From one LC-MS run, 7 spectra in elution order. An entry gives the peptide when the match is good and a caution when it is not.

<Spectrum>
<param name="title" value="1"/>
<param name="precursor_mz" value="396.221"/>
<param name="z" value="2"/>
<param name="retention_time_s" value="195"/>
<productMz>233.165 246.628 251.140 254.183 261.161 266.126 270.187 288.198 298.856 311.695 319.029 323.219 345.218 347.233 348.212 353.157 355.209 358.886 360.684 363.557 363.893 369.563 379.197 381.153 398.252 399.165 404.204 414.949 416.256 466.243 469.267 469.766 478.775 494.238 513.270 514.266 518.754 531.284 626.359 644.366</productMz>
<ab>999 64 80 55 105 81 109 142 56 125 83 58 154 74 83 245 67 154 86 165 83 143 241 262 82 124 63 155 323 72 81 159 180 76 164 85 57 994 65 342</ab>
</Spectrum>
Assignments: 288.198 -> y2 +HK[+4.0251], 345.218 -> y3 +G, 416.256 -> y4 +A, 531.284 -> y5 +D, 644.366 -> y6 +L, 261.161 -> b2 +FL, 270.187 -> y2-H2O, 513.270 -> y5-H2O, 626.359 -> y6-H2O, 233.165 -> a2, 266.126 -> int. AGH, 381.153 -> int. DAGH
Sequence: FLDAGHK[+4.0251]
Reliability: almost certain

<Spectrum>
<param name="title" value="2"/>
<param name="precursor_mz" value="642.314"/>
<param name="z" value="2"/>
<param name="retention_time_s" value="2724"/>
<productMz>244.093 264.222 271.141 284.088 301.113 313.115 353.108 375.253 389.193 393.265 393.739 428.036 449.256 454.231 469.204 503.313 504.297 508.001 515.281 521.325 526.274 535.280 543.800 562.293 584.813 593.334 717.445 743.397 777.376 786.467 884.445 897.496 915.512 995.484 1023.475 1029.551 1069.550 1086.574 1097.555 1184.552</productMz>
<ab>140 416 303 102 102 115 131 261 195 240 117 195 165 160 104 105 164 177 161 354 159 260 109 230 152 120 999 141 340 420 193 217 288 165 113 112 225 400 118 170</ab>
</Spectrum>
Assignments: 264.222 -> y2 +LK[+4.0251], 393.265 -> y3 +E, 521.325 -> y4 +Q, 717.445 -> y6 +PV, 884.445 -> y7 +S[+79.9663], 1184.552 -> y10 +GNE, 271.141 -> b3 +VGN, 375.253 -> y3-H2O, 503.313 -> y4-H2O, 504.297 -> y4-NH3, 786.467 -> y7-H3PO4, 393.739 -> y7-H3PO4^2, 915.512 -> y8-H3PO4, 995.484 -> y8-H2O, 1029.551 -> y9-H3PO4, 515.281 -> y9-H3PO4^2, 1086.574 -> y10-H3PO4, 469.204 -> b5-H3PO4, 244.093 -> int. NE, 301.113 -> int. GNE, 454.231 -> int. PVQE
Sequence: VGNES[+79.9663]PVQELK[+4.0251]
Reliability: almost certain

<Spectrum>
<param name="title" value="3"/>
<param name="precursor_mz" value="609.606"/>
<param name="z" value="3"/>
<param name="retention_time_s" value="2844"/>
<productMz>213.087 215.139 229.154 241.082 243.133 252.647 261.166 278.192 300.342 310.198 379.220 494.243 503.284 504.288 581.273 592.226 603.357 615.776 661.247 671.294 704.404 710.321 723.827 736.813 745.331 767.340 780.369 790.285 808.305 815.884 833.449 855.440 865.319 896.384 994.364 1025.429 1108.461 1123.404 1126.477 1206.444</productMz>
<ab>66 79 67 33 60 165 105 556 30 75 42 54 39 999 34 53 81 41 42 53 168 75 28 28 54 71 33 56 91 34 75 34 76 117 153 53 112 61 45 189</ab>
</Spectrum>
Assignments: 278.192 -> y2 +PR[+6.0201], 504.288 -> y4 +PE, 252.647 -> y4^2, 603.357 -> y5 +V, 704.404 -> y6 +T, 833.449 -> y7 +E, 310.198 -> b2 +R[+6.0201]F, 592.226 -> b4 +S[+79.9663]D, 808.305 -> b6 +SE, 865.319 -> b7 +G, 994.364 -> b8 +E, 1123.404 -> b9 +E, 261.166 -> y2-NH3, 379.220 -> b3-H3PO4, 494.243 -> b4-H3PO4, 581.273 -> b5-H3PO4, 661.247 -> b5-H2O, 710.321 -> b6-H3PO4, 790.285 -> b6-H2O, 767.340 -> b7-H3PO4, 896.384 -> b8-H3PO4, 1025.429 -> b9-H3PO4, 1126.477 -> b10-H3PO4, 1206.444 -> b10-H2O
Sequence: R[+6.0201]FS[+79.9663]DSEGEETVPEPR[+6.0201]
Reliability: almost certain

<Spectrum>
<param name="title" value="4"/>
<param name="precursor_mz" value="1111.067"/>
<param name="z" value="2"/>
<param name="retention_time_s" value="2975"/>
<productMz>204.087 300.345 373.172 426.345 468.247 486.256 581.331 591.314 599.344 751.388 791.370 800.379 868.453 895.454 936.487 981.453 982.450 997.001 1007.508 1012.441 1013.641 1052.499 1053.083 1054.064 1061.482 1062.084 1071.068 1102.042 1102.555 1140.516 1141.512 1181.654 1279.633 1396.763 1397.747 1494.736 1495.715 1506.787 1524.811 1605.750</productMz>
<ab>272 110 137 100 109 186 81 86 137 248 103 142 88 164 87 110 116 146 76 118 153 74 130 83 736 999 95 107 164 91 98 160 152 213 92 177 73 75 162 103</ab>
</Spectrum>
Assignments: 426.345 -> y3 +LK[+4.0251]R[+6.0201], 936.487 -> y8, 1279.633 -> y12, 1494.736 -> y14 +SQ, 868.453 -> y16^2 +LQ, 373.172 -> b4, 486.256 -> b5 +L, 599.344 -> b6 +L, 1181.654 -> y12-H3PO4, 1396.763 -> y14-H3PO4, 1524.811 -> y15-H3PO4, 1605.750 -> y15-NH3, 468.247 -> b5-H2O, 581.331 -> b6-H2O, 1062.084 -> precursor-H3PO4^2, 1102.042 -> precursor-H2O^2, 1102.555 -> precursor-NH3^2
Sequence: TAAELLQSQGSQAGGS[+79.9663]QTLK[+4.0251]R[+6.0201]
Reliability: about even
Other possibilities: TAAELLQSQGSQAGGSQT[+79.9663]LK[+4.0251]R[+6.0201] [less likely]

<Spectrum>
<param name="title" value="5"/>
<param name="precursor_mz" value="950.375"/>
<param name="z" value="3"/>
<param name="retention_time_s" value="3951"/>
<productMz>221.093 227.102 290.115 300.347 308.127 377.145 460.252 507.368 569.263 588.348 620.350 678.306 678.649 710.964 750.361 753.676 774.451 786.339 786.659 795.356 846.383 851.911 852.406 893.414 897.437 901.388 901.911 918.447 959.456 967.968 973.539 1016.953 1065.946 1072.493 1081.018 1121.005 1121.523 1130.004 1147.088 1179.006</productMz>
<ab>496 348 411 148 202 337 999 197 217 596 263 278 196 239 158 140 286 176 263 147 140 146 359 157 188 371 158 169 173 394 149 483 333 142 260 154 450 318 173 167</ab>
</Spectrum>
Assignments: 460.252 -> y4, 588.348 -> y5 +K, 774.451 -> y7 +SV, 973.539 -> y9 +AQ, 221.093 -> b2 +GY, 308.127 -> b3 +S, 1065.946 -> y19-H3PO4^2, 1179.006 -> y21-H3PO4^2, 290.115 -> b3-H2O, 377.145 -> b4-H2O
Sequence: GYSSPEPDIQDS[+79.9663]S[+79.9663]GS[+79.9663]EAQSVKPSTR
Reliability: more likely than not

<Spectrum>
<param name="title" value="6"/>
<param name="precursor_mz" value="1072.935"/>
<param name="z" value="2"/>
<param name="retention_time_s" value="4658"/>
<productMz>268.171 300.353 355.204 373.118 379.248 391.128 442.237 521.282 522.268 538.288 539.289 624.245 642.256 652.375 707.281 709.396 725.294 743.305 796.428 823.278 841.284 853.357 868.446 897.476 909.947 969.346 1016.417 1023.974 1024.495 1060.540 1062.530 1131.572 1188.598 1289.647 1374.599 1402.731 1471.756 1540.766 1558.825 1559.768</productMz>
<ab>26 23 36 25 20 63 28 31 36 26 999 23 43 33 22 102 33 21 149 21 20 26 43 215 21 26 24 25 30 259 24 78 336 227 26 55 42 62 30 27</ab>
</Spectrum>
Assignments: 268.171 -> y2 +SR[+6.0201], 355.204 -> y3 +S, 442.237 -> y4 +S, 539.289 -> y5 +P, 652.375 -> y6 +I, 709.396 -> y7 +G, 796.428 -> y8 +S, 897.476 -> y9 +T, 1060.540 -> y10 +Y, 1131.572 -> y11 +A, 1188.598 -> y12 +G, 1289.647 -> y13 +T, 1402.731 -> y14 +L, 521.282 -> y5-H2O, 522.268 -> y5-NH3, 1471.756 -> y15-H3PO4, 391.128 -> b4-H3PO4
Sequence: SS[+79.9663]SM[+15.9949]SS[+79.9663]LTGAYTSGIPSSSR[+6.0201]
Reliability: less likely
Other possibilities: SSS[+79.9663]M[+15.9949]SS[+79.9663]LTGAYTSGIPSSSR[+6.0201] [less likely]; S[+79.9663]SSM[+15.9949]SS[+79.9663]LTGAYTSGIPSSSR[+6.0201] [less likely]; SSSM[+15.9949]S[+79.9663]S[+79.9663]LTGAYTSGIPSSSR[+6.0201] [less likely]

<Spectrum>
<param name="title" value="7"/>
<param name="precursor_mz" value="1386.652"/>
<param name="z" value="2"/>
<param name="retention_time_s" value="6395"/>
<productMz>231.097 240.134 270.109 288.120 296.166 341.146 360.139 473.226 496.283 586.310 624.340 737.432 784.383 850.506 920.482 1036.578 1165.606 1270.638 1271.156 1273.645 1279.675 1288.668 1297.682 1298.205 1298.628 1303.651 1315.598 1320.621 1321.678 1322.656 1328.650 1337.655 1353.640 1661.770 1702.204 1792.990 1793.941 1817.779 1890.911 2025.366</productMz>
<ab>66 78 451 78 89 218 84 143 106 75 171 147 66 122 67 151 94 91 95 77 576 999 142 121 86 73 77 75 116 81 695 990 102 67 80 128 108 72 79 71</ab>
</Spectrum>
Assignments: 296.166 -> y2 +DR[+6.0201], 496.283 -> y4 +TV, 624.340 -> y5 +Q, 737.432 -> y6 +I, 850.506 -> y7 +I, 1036.578 -> y9 +GE, 1165.606 -> y10 +E, 1661.770 -> y14, 1890.911 -> y16 +PK[+4.0251], 231.097 -> b2 +TE, 360.139 -> b3 +E, 473.226 -> b4 +L, 586.310 -> b5 +I, 1353.640 -> b11, 1315.598 -> y11-NH3, 1321.678 -> y12-H3PO4, 1792.990 -> y16-H3PO4, 784.383 -> b7-H3PO4, 1337.655 -> precursor-H3PO4^2
Sequence: TEELIES[+79.9663]PK[+4.0251]LESS[+79.9663]EGEIIQTVDR[+6.0201]
Reliability: about even
Other possibilities: TEELIES[+79.9663]PK[+4.0251]LES[+79.9663]SEGEIIQTVDR[+6.0201] [about even]

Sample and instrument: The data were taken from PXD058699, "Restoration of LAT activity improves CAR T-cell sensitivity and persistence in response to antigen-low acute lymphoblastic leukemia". Source organism: Homo sapiens. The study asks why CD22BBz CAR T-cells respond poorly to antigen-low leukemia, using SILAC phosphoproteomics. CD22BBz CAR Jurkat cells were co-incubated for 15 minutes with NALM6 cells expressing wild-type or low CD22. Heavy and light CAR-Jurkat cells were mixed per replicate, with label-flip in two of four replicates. SDS/TCEP lysis, SP3 digestion with Lys-C/trypsin, TiO2 then Fe-NTA phosphopeptide enrichment, high-pH C18 fractionation into 12 concatenated fractions; SILAC (light/medium/heavy) analysed on Q Exactive HF-X. Sample conditions: strain: Jurkat (CD22BBz CAR clone) co-incubated with NALM6; material: cells; time: 15 min co-incubation; extract: phosphopeptides (TiO2 and Fe-NTA enrichment); fraction: high pH fraction 6. Digested with trypsin. Data were collected with HCD fragmentation on Q Exactive HF-X.